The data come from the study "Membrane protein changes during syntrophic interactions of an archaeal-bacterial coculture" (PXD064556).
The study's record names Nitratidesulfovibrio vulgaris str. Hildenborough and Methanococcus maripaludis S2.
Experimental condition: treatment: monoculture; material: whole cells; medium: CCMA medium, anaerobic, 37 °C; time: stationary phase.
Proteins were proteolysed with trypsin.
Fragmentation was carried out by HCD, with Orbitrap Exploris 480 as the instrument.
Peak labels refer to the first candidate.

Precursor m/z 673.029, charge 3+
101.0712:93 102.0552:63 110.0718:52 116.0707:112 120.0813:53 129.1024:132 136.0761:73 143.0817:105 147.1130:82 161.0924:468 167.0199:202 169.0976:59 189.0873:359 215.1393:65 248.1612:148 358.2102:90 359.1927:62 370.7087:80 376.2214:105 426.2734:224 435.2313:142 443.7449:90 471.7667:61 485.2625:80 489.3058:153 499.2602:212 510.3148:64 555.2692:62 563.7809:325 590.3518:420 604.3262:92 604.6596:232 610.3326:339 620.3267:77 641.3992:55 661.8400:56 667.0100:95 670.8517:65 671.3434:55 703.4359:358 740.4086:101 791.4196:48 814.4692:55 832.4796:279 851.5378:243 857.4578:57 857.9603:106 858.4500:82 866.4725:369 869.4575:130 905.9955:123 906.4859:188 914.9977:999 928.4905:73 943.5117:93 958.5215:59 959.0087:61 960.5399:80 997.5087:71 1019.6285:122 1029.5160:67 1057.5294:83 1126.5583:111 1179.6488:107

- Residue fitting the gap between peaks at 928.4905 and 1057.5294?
  Spacing 129.0389 -> glutamate (E), residue mass 129.0426.

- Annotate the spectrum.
  101.0712: immonium Q; 102.0552: immonium E; 116.0707: y2-NH3++; 120.0813: immonium F; 129.1024: y1-H2O; 147.1130: y1; 161.0924: a2; 189.0873: b2; 215.1393: internal IT; 248.1612: y2; 358.2102: y3-H2O; 359.1927: y3-NH3; 376.2214: y3; 471.7667: y8-H2O++; 489.3058: y4; 590.3518: y5; 610.3326: y15+++; 703.4359: y6; 740.4086: internal PPRFLE; 814.4692: y7-H2O; 832.4796: y7; 857.4578: y14-H2O++; 857.9603: y14-NH3++; 866.4725: y14++; 905.9955: y15-H2O++; 906.4859: y15-NH3++; 914.9977: y15++; 928.4905: b8; 943.5117: y8-NH3; 958.5215: y16++; 960.5399: y8; 1057.5294: b9

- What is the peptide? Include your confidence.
  1. TSPPRFLEEQEITLQTK: 0.99